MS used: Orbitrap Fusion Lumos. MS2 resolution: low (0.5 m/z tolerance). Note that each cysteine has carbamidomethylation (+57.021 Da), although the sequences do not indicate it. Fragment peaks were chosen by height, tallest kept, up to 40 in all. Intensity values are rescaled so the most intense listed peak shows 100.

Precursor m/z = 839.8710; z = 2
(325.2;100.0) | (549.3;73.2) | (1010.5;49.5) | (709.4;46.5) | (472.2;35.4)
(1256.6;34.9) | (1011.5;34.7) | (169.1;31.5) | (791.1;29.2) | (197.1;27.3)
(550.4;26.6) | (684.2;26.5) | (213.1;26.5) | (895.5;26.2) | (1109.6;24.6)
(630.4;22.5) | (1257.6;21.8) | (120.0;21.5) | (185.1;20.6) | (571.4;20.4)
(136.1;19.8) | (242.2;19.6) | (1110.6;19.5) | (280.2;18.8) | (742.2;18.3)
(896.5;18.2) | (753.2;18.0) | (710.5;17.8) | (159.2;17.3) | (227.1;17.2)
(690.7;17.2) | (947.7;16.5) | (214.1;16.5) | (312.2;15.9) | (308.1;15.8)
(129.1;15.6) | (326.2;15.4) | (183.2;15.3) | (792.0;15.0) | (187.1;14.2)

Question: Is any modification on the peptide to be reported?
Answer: Yep: phosphorylation on T1.

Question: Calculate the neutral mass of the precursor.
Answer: It comes to 1677.727 Da, via (m/z − 1.00728) × 2.

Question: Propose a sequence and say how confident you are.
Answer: T(ph)IQFVDWCPTGFK 0.99

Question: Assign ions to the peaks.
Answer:
120.0: F immonium
129.1: y1-H2O
159.2: W immonium
197.1: b2-H3PO4
325.2: b3-H3PO4
472.2: b4-H3PO4
549.3: y5
550.4: y5 M+1
571.4: b5-H3PO4
709.4: y6
710.5: y6 M+1
791.1: prec-H3PO4++
895.5: y7
896.5: y7 M+1
1010.5: y8
1011.5: y8 M+1
1109.6: y9
1110.6: y9 M+1
1256.6: y10
1257.6: y10 M+1

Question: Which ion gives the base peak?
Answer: m/z: 325.2 | Ion: b3-H3PO4 | Description: the first 3 residues (TIQ), charge 1+ after loss of phosphoric acid

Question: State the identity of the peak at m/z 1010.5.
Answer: The annotation at m/z 1010.5 is y8, which stands for the last 8 residues (DWCPTGFK), charge 1+.